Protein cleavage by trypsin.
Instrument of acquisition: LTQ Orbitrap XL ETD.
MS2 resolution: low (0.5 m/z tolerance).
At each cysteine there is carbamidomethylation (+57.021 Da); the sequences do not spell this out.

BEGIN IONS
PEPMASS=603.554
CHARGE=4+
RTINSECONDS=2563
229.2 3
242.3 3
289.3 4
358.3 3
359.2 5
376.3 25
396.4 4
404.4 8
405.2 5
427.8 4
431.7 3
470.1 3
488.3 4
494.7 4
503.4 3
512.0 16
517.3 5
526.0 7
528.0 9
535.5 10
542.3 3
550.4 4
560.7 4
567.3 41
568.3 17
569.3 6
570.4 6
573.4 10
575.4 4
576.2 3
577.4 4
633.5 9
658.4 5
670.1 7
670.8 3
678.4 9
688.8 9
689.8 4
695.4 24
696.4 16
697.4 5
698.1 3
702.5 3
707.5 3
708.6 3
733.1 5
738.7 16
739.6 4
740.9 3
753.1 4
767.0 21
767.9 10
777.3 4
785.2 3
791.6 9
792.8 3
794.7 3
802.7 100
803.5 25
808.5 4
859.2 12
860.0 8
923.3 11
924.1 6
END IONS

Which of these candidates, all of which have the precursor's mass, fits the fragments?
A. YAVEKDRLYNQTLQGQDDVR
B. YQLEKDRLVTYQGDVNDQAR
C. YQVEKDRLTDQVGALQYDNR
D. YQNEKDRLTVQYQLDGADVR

Option C, YQVEKDRLTDQVGALQYDNR. How many b and y ions does each candidate match? 7 for A, 10 for B, 18 for C and 5 for D.

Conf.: 99%
Ions assigned:
y2	289.3
y3	404.4
y4	567.3
y5	695.4
y6	808.5
b11 2+	688.8
b12 2+	738.7
b13 2+	767.0
b13 3+	512.0
b14 2+	802.7
b14 3+	535.5
b15 2+	859.2
b16 2+	923.3
y5-NH3	678.4
y10-H2O 2+ or b15 3+	573.4
y4 isotope	568.3